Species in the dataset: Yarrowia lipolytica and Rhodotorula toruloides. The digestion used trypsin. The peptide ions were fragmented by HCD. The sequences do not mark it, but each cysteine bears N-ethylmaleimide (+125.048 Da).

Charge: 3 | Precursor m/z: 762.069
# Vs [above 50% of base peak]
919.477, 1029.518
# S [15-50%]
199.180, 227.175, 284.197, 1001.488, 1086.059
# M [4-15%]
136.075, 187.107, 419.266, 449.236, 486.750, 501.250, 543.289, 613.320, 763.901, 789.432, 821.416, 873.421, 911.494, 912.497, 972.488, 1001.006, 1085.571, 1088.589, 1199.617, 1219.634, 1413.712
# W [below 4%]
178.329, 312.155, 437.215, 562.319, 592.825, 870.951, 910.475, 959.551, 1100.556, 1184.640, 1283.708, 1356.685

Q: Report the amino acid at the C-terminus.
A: K = lysine.

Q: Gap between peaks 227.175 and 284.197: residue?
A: gap=57.022; residue=glycine (G); residue mass=57.021

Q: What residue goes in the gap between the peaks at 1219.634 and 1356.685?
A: The spacing comes out at 137.051. That corresponds to histidine (H), residue mass 137.059.

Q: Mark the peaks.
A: 449.236 (y4), 562.319 (y5 +I), 959.551 (y9), 1088.589 (y10 +E), 1219.634 (y11 +M), 1356.685 (y12 +H), 1413.712 (y13 +G), 763.901 (y14^2+ +I), 821.416 (y15^2+ +D), 870.951 (y16^2+ +V), 919.477 (y17^2+ +P), 1001.006 (y18^2+ +Y), 1029.518 (y19^2+ +G), 1086.059 (y20^2+ +L), 227.175 (b2 +IL), 284.197 (b3 +G), 910.475 (y17-H2O^2+), 199.180 (a2), 312.155 (int. PVD), 136.075 (imm Y)

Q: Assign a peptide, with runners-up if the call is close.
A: ILGYPVDIGHMEAVNLISSQK (prob. 0.99)